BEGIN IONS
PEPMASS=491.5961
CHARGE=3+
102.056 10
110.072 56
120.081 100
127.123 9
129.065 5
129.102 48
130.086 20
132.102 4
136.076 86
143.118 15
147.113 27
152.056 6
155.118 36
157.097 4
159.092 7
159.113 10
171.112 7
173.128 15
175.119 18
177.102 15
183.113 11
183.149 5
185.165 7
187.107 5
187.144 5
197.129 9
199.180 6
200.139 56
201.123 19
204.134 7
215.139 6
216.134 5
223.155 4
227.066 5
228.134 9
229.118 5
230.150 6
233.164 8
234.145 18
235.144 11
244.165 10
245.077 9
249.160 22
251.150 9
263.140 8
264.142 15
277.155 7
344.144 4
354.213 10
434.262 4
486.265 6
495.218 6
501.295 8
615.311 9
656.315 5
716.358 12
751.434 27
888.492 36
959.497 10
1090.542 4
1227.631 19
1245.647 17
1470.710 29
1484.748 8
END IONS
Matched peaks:
147.113,y_1 +K
234.145,y_2 +S
434.262,y_4 +SL
751.434,y_7 +GLF
888.492,y_8 +H
501.295,y_9 2+ +I
1245.647,y_11 +ED
129.065,b_1 +(+57.02)-A
228.134,b_2 +V
129.102,y_1-H2O
130.086,y_1-NH3
216.134,y_2-H2O
1227.631,y_11-H2O
200.139,a_2
143.118,internal-GL-CO
171.112,internal-GL
173.128,internal-SL-CO
183.113,internal-SL-H2O
201.123,internal-SL
223.155,internal-IH-CO
227.066,internal-ED-H2O
229.118,internal-VE
245.077,internal-ED
251.150,internal-IH
344.144,internal-VED
495.218,internal-EDIH
102.056,imm. E
110.072,imm. H
120.081,imm. F
Proposed sequence: (+57.02)-AVEDIHGLFSLSK
Est. probability: 0.85
Alternative assignments: none found
Modified residues: carbamidomethylation on the N-terminus
Share of listed intensity explained: 57%
From protein: Eukaryotic translation initiation factor 3 subunit A (Eif3a, P23116)
Position in protein: 252-264
Protein's organism: Mus musculus

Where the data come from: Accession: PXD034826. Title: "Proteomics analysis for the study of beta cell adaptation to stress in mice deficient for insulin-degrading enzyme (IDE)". The sample is from Mus musculus. Conditions of this sample: strain: NOD; material: pancreatic islets. Proteolysis: trypsin. Run on timsTOF. Multiply charged fragments may be listed at their singly charged m/z, since the data were charge-deconvoluted.